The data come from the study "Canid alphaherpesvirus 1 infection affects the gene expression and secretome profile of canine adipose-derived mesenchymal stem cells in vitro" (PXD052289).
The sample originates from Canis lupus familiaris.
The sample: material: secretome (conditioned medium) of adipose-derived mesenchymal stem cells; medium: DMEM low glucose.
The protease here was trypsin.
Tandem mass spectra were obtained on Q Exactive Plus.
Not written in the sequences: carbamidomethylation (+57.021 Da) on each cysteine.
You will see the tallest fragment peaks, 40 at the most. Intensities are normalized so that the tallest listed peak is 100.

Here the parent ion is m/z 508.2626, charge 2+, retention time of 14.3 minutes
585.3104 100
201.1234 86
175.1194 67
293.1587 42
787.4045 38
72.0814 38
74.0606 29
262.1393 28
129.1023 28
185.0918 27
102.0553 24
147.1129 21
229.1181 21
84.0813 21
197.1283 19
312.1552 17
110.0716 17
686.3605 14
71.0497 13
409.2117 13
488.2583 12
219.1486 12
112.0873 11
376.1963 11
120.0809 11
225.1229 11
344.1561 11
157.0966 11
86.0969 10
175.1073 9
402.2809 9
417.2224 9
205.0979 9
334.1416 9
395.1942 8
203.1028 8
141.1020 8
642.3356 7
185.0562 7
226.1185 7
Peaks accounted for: y1 +R = 175.1194; y3 +NQ = 417.2224; y4 +A = 488.2583; y5 +P = 585.3104; y5++ = 293.1587; y6 +T = 686.3605; y7 +T = 787.4045; b2 +EV = 229.1181; b3-H2O = 312.1552; a1 = 102.0553; a2 = 201.1234; int. TT-CO = 175.1073; int. TT-H2O = 185.0918; int. TT = 203.1028; imm. V = 72.0814; imm. T = 74.0606; imm. R-NH3 = 112.0873
What it could be:
1) EVTTPANQR - secure, 99%
Modifications: none | Calculated monoisotopic mass: 1014.5094 Da | Explained intensity: 65% | Cleavages seen: 6 of 8 | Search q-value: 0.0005 | Order not fixed by the main ion series: E1-V2, N7-Q8